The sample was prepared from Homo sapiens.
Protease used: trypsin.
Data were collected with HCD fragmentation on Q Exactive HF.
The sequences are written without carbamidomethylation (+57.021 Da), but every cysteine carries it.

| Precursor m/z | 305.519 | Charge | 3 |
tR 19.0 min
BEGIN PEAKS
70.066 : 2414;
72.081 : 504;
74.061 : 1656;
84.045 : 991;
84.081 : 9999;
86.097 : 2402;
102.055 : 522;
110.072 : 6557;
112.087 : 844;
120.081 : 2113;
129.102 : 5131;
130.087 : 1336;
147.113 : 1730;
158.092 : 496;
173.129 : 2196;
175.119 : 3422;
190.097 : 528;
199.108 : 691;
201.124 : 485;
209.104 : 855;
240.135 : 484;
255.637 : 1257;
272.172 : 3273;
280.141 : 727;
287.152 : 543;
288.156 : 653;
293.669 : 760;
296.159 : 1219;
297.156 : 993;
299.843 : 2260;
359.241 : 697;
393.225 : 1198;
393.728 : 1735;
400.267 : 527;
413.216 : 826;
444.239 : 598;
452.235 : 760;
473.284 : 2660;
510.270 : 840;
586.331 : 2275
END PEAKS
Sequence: KSLGEKPR (firm)
Molecular formula: C39H71N13O12 | Calculated monoisotopic mass: 913.5345 Da | Backbone bonds with an ion: 5 of 7 | Protein: Myb-binding protein 1A (MYBBP1A, Q9BQG0) | Protein positions: 626-633 | Protein's organism: Homo sapiens
What each peak is:
Imm-K-NH3	84.081
y1	175.119
y2	272.172
Imm-P	70.066
Imm-L/I	86.097
y5	586.331
prec-NH3+++	299.843
y7++	393.728
Imm-E-H2O	84.045
Imm-R-NH3	112.087
y5++	293.669
b2-NH3	199.108
y3	400.267
Imm-E	102.055
y1-NH3	158.092